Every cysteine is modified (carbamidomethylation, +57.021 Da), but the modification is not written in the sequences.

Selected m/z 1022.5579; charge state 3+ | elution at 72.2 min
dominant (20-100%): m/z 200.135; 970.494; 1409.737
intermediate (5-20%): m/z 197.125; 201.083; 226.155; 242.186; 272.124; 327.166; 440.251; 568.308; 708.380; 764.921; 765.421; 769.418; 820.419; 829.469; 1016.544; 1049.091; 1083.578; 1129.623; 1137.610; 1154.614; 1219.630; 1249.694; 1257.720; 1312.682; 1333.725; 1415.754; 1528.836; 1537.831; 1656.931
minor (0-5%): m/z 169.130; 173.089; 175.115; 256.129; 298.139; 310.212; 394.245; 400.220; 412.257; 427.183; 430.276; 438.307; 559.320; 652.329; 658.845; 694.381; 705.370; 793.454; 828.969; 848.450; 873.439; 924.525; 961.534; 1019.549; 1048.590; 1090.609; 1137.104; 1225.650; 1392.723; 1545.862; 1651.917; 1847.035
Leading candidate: AEAKPAPKPEAEPVLKPSAALPGQEELAAR
Probability: 0.99
Modifications: none; Precursor error: -1.2 ppm; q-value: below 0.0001; Neutral mass: 3064.652 Da
Peak annotations: y14 1409.737 | y9 970.494 | y26^2 1333.725 | b15 1528.836 | b12 1219.630 | b14 1415.754 | internal LK 242.186 | y11 1154.614 | internal KP 226.155 | internal PSAA 327.166 | b14^2 708.380 | y10 1083.578 | b15^2+i 765.421 | b15^2 764.921 | b16 1656.931 | b6 568.308 | b21^2+i 1049.091 | y15 1537.831 | y13 1312.682 | b3 272.124 | y15^2 769.418 | internal PSAAL 440.251 | y22^2+i 1137.610 | b16^2+i 829.469 | b16^2 828.969 | y12 1225.650 | internal PEAE 427.183 | internal PVL 310.212 | b21^2 1048.590 | y14^2 705.370 | internal PVLK 438.307 | b8 793.454 | y18 1847.035 | b13^2 658.845 | b4 400.220 | internal PKPEAE 652.329 | y4 430.276 | internal PSA 256.129 | y22^2 1137.104 | b10 1019.549 | y8 873.439 | y5 559.320 | internal PEA 298.139 | internal KPAP 394.245

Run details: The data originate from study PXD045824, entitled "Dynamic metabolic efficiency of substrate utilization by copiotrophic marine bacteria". Species in the dataset: Alteromonas macleodii and Ruegeria pomeroyi DSS-3. Sample details: strain: DSS-3; material: cells; medium: glucose + acetate. Protein cleavage by trypsin. Acquisition was done on Orbitrap Fusion.